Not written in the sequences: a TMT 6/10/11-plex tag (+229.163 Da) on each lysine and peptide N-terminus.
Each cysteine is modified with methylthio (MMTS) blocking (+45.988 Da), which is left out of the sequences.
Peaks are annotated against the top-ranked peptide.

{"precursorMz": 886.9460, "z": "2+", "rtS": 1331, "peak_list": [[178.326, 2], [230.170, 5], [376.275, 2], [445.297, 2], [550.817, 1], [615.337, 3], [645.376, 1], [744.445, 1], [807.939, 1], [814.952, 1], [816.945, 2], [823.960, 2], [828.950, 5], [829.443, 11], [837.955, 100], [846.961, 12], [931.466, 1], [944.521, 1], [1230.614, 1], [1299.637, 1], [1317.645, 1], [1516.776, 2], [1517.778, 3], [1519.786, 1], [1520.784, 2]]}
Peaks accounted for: 230.170 intact tag, 376.275 y1, 445.297 y2-H3PO4, 550.817 y8-H3PO4^2+, 615.337 y9-H3PO4^2+, 645.376 y4-H3PO4, 744.445 y5-H3PO4, 837.955 parent-H3PO4^2+, 931.466 b6, 944.521 y7-H3PO4, 1230.614 b9, 1299.637 b10-H3PO4
Peptide: SEERAEVAES[+79.9663]K, probability 99%
Modifications: phosphorylation on S10
Formula: C65[13C]8H124N17[15N]2O29P
Error: +0.9 ppm
Bond coverage: 3 of 10
Source protein: Tropomyosin beta chain (Tpm2, P58774)
Location: 179-189
Organism: Mus musculus
Observed mass: 1771.877 Da

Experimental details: The sample was sourced from Mus musculus. Conditions of this sample: strain: C57BL/6J; material: quadriceps muscle; extract: TiO2 phosphopeptide enrichment (acetyl-lysine flow-through); sex: male; mixed groups: young, aged, aged + Corylin, pooled reference. Proteolysis: trypsin. These spectra were measured on Orbitrap Fusion Lumos.